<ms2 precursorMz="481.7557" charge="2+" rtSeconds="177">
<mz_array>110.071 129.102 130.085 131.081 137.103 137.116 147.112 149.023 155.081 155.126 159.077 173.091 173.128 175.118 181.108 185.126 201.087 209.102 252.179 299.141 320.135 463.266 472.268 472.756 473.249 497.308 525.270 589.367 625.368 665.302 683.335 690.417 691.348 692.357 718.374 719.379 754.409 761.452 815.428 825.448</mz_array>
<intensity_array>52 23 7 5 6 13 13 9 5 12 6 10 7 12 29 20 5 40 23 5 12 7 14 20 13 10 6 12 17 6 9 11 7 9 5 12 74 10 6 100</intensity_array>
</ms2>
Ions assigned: 185.126 is y1 +R(+10.01) | 497.308 is y4 +QAL | 625.368 is y5 +Q | 754.409 is y6 +E | 825.448 is y7 +A | 209.102 is b2 +HA | 665.302 is b6 | 320.135 is b3-18 | 181.108 is a2 | 472.756 is precursor-18(2+) | 473.249 is precursor-17(2+) | 173.091 is internal AE-28 | 201.087 is internal AE | 110.071 is imm(H)
What it could be:
#1 HAEQQALR(+10.01) | 0.99
Formula: C33[13C]6H65N11[15N]4O13
Theoretical neutral mass: 961.4969 Da
Mass error: -0.1 ppm
Cleavages seen: 6 of 7
Source protein: Histone-arginine methyltransferase CARM1 (CARM1, Q86X55)
Position in protein: 50-57
Order taken from the database: Q5-A6

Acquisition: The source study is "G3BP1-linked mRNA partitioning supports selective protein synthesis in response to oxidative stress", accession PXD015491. Source organism: Homo sapiens. Recorded for this sample: strain: PC-3; material: cells; extract: streptavidin pull-down of APEX-biotinylated proteins; silac mix: light empty-vector APEX control and heavy APEX-G3BP1. Proteins were cut into peptides with trypsin. The measurements used Orbitrap Fusion Lumos as the mass spectrometer and HCD for fragmentation.